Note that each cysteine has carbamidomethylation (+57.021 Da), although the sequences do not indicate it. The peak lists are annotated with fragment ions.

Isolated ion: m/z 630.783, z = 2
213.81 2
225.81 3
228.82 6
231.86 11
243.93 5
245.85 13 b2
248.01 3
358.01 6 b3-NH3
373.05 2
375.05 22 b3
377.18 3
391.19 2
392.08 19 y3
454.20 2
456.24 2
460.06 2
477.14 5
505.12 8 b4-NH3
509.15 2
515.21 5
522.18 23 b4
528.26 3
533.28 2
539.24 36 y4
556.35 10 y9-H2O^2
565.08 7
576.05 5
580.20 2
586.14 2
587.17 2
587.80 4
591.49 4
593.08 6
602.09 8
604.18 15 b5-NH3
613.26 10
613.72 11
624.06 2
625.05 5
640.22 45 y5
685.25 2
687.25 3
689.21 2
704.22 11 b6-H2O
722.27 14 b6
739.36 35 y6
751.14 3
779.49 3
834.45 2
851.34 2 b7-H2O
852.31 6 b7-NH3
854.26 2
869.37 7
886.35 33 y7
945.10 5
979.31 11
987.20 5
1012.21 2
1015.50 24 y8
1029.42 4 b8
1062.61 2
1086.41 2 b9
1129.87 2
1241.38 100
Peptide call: MNEFVTFCGR
Estimated probability: 99%
Formula: C54H81N15O16S2
Share of listed intensity explained: 54%
Protein's organism: Desulfobacula toluolica
Residues whose order the peaks leave open: M1-N2

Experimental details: Source species: Desulfobacula toluolica Tol2. The study compares proteomes of the sulfate-reducing bacterium Desulfobacula toluolica Tol2 grown on different organic substrates, as part of a comparative proteogenomic analysis of six Desulfobacteraceae members. Soluble proteins were analysed by gel-free shotgun proteomics for each substrate condition. Experimental condition: strain: Tol2; material: cells. Proteins were proteolysed with trypsin. Measured on Bruker Daltonics amaZon series. Fragment m/z values are accurate only to about 0.5.